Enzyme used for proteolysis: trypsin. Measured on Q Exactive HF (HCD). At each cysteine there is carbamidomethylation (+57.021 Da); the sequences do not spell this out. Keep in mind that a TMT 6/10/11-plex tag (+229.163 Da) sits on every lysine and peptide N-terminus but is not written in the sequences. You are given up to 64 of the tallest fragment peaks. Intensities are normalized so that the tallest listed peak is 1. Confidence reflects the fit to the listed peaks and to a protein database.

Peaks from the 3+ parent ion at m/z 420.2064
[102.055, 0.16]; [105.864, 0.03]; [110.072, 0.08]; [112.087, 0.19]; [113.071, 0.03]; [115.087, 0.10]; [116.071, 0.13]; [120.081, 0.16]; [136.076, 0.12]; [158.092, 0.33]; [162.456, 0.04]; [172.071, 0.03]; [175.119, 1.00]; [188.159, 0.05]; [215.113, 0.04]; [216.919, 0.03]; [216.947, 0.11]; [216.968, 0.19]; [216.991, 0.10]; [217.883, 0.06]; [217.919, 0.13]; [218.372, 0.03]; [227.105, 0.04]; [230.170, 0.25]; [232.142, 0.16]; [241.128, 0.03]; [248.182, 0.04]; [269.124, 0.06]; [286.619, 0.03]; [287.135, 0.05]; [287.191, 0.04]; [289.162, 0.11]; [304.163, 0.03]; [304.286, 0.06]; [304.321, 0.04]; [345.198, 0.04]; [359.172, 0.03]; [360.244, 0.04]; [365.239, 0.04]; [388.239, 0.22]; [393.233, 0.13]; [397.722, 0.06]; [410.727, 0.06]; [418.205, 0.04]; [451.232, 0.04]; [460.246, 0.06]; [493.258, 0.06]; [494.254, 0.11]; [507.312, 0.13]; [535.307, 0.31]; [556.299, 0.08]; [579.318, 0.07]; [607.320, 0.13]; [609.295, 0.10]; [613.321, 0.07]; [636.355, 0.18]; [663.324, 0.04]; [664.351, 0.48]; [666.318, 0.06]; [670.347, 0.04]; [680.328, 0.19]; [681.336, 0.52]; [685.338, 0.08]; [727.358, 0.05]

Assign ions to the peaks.
imm E 102.055; imm R-NH3 112.087; imm Y 136.076; y1-NH3 158.092; internal GGG 172.071; y1 175.119; y2-NH3 215.113; whole tag 230.170; y2 232.142; y6-NH3²⁺ 286.619; y3 289.162; a1 365.239; b1 393.233; y4 418.205; b2 556.299; b3 613.321; b4 670.347; b5 727.358

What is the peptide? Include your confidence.
- YYGGGNEGGR (99%)

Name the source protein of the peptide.
Heterogeneous nuclear ribonucleoprotein L (Hnrnpl, F1LQ48), residues 47 to 56.

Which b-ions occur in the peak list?
b1, b2, b3, b4 and b5.

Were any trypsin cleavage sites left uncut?
None present.

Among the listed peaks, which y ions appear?
y1, y2, y3 and y4.